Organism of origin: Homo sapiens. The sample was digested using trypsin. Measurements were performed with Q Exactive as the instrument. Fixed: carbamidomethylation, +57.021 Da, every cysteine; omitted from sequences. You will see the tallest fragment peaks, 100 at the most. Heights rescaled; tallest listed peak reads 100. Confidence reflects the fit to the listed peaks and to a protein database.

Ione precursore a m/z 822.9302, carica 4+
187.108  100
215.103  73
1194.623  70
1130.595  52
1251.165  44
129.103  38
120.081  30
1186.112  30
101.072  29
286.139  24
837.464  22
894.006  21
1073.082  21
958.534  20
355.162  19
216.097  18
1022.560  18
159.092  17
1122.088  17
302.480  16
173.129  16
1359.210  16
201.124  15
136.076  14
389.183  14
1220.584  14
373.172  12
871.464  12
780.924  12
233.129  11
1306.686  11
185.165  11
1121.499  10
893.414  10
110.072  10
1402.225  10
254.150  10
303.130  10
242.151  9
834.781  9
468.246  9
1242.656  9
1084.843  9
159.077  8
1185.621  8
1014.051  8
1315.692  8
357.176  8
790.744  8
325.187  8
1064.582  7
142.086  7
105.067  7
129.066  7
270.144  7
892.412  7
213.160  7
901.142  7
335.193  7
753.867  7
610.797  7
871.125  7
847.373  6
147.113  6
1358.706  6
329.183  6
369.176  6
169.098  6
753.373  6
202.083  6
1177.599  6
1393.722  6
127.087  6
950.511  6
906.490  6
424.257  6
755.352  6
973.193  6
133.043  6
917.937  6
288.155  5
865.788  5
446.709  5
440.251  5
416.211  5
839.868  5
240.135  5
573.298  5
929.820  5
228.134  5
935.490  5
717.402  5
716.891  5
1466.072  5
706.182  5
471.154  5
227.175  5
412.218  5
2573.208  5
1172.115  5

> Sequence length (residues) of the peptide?
The peptide is 29 residues long.

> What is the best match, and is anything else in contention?
DVASLSSQLQDTQELLQEETRQKLNVSTK (confidence 99%)

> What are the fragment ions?
Imm-Q: 101.072
y1-H2O: 129.103
y1: 147.113
int. AS: 159.077
y3-H2O++: 159.092
int. SL-CO: 173.129
a2: 187.108
int. SL: 201.124
b2: 215.103
int. SQ: 216.097
int. LL: 227.175
int. LN: 228.134
int. QL: 242.151
int. SLS-H2O: 270.144
b3: 286.139
int. SLS: 288.155
int. SSQ: 303.130
int. SQL: 329.183
y3: 335.193
b4-H2O: 355.162
int. LQD: 357.176
b4: 373.172
int. LSSQ: 416.211
b5-H2O: 468.246
y12++: 716.891
y13++: 780.924
y14++: 837.464
y15++: 894.006
y16++: 958.534
y17-NH3++: 1014.051
y17++: 1022.560
y18++: 1073.082
y19-NH3++: 1122.088
y19++: 1130.595
y20-H2O++: 1185.621
y20-NH3++: 1186.112
y20++: 1194.623
y21-NH3++: 1242.656
y21++: 1251.165
y22-NH3++: 1306.686
y23++: 1358.706
y23++ 13C: 1359.210
y24-NH3++: 1393.722
y24++: 1402.225

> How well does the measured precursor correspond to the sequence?
The theoretical value, m/z 822.9284, yields a relative error of +2.2 ppm.

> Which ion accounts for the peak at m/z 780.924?
m/z 780.924 represents y13++, namely the last 13 residues (QEETRQKLNVSTK), charge 2+.

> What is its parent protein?
Myosin-11 (MYH11, P35749), residues 1309 to 1337.

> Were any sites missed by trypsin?
2 found, after R21 and K23.